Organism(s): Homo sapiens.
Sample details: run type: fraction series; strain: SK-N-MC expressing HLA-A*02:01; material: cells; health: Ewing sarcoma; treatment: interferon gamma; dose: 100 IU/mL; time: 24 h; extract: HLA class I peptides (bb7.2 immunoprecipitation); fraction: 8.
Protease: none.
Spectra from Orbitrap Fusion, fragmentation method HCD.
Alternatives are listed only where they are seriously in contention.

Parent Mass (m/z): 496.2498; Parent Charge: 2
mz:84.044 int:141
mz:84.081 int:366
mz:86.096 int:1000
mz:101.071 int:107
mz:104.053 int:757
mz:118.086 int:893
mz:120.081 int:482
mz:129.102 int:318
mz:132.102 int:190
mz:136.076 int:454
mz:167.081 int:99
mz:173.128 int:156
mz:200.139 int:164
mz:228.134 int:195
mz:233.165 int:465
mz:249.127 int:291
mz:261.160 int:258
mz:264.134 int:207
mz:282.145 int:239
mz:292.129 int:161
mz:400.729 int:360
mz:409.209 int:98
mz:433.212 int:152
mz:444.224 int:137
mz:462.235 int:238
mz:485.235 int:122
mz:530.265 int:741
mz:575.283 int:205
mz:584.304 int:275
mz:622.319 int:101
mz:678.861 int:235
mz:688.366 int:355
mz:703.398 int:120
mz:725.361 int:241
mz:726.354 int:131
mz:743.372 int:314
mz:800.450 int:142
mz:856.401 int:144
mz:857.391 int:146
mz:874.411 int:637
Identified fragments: 118.086 (y1 +V) | 249.127 (y2 +M) | 433.212 (y4 +PS) | 530.265 (y5 +P) | 261.160 (b2 +FI) | 462.235 (b4 +SN) | 743.372 (b7 +PPS) | 874.411 (b8 +M) | 444.224 (b4-H2O) | 725.361 (b7-H2O) | 856.401 (b8-H2O) | 857.391 (b8-NH3) | 233.165 (a2) | 264.134 (int. PPS-H2O) | 282.145 (int. PPS) | 86.096 (immonium L/I) | 104.053 (immonium M) | 120.081 (immonium F)
Best match: FISNPPSMV (0.99)
Precursor mass error: +0.6 ppm
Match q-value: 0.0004
Taxon: Homo sapiens
Stretches of unproven order: F1-I2, S3-N4, P6-S7